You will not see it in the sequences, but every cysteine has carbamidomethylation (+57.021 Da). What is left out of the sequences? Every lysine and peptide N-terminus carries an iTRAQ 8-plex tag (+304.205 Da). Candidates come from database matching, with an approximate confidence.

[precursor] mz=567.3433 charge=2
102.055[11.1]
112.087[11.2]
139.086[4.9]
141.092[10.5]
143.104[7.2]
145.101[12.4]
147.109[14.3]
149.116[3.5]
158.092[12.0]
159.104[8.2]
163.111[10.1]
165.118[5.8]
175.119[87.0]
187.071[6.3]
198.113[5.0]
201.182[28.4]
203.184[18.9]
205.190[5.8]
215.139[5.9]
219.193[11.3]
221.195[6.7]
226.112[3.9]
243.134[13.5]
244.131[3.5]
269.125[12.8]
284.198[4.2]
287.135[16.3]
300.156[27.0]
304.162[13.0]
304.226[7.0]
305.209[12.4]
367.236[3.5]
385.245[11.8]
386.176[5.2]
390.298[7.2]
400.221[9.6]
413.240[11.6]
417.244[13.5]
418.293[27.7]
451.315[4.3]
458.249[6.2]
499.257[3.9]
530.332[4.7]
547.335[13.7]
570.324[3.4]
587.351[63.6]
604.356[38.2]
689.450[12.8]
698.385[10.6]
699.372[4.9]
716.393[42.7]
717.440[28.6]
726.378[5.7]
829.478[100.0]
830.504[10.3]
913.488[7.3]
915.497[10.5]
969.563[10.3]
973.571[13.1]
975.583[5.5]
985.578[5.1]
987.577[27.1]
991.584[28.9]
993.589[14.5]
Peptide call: IEGLIER [likely, 65%]; else LEGLLER [long shot, 35%]
These differ only by I and L, which have the same mass.
Measured neutral mass: 1132.672 Da
Peak assignments, taking the likeliest candidate:
102.06,imm E
112.09,imm R-17
158.09,y1-17
175.12,y1
187.07,internal EG
215.14,internal IE-28
243.13,internal IE
284.20,internal GLI
287.14,y2-17
300.16,internal EGL
304.16,y2
390.30,a1
400.22,y3-17
413.24,internal EGLI
417.24,y3
418.29,b1
530.33,y4
547.34,b2
570.32,y5-17
587.35,y5
604.36,b3
689.45,a4
698.39,y6-18
699.37,y6-17
716.39,y6
717.44,b4

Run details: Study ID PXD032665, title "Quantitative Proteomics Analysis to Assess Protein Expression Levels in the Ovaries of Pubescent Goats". The sample was obtained from Capra hircus. Peptides were generated by digestion with trypsin. The instrument used was Q Exactive HF.